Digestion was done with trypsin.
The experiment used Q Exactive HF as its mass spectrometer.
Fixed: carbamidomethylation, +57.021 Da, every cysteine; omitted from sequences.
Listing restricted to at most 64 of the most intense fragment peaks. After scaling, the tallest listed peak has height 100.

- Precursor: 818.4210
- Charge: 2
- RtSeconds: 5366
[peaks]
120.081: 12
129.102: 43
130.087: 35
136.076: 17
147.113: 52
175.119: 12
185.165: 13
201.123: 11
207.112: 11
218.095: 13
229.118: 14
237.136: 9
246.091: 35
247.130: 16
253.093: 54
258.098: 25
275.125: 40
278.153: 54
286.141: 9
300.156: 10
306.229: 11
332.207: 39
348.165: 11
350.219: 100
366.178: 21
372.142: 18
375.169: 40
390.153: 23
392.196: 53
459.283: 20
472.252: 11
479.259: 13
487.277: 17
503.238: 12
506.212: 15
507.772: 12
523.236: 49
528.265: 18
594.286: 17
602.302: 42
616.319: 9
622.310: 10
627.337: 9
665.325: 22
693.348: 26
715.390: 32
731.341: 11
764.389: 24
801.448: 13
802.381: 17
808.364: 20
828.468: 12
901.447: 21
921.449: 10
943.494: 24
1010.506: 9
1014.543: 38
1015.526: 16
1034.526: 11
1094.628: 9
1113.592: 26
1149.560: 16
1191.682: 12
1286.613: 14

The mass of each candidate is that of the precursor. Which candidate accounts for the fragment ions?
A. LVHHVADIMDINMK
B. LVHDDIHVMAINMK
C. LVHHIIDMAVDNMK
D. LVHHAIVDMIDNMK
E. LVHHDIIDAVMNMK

LVHHDIIDAVMNMK, candidate E. Matches among the b and y ions: 7 for A, 8 for B, 9 for C, 7 for D and 21 for E.

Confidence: firm, 99%
Labelled peaks: 147.113 [y1 +K], 278.153 [y2 +M], 392.196 [y3 +N], 523.236 [y4 +M], 622.310 [y5 +V], 693.348 [y6 +A], 808.364 [y7 +D], 921.449 [y8 +I], 1034.526 [y9 +I], 1149.560 [y10 +D], 1286.613 [y11 +H], 350.219 [b3 +LVH], 487.277 [b4 +H], 602.302 [b5 +D], 715.390 [b6 +I], 828.468 [b7 +I], 943.494 [b8 +D], 472.252 [b8++], 1014.543 [b9 +A], 507.772 [b9++], 1113.592 [b10 +V], 129.102 [y1-H2O], 130.087 [y1-NH3], 375.169 [y3-NH3], 506.212 [y4-NH3], 332.207 [b3-H2O], 185.165 [a2], 459.283 [a4], 201.123 [int. DI-CO], 218.095 [int. MN-CO], 229.118 [int. DI], 237.136 [int. VH], 246.091 [int. MN], 247.130 [int. HH-CO], 253.093 [int. HD], 275.125 [int. HH], 286.141 [int. DAV], 300.156 [int. IDA], 366.178 [int. HDI], 390.153 [int. HHD], 479.259 [int. HDII], 503.238 [int. HHDI]